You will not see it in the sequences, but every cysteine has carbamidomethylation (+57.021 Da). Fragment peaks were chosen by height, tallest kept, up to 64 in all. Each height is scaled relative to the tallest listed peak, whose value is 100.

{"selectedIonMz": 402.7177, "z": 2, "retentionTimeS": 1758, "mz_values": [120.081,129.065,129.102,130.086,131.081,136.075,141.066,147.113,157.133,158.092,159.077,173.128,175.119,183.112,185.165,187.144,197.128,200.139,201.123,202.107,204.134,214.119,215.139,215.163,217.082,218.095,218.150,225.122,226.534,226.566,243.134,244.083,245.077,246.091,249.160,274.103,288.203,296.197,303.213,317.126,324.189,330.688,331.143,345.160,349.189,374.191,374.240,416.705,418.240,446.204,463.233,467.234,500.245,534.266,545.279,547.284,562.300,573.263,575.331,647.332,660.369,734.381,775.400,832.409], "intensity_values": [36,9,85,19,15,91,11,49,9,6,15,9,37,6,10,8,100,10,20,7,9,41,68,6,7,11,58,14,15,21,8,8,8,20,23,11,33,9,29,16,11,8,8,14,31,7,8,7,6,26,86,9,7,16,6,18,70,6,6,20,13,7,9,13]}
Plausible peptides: {"ELVNMAK": "50%", "EIVNMAK": "50%"}
I/L variants: identical fragment masses.
Ions assigned (first sequence):
129.102	y(1)-H2O
130.086	y(1)-NH3
147.113	y(1)
200.139	y(2)-H2O
201.123	y(2)-NH3
215.139	a(2)
218.150	y(2)
225.122	b(2)-H2O
243.134	b(2)
317.126	internal NMA
324.189	b(3)-H2O
345.160	internal VNM
349.189	y(3)
446.204	y(4)-NH3
463.233	y(4)
545.279	y(5)-NH3
562.300	y(5)

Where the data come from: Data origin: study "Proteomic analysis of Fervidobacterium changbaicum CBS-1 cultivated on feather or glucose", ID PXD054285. Sample from Fervidobacterium changbaicum. Conditions of this sample: strain: CBS-1; genome: CP026721. Protease used: trypsin. The peptides were measured on Orbitrap Exploris 480.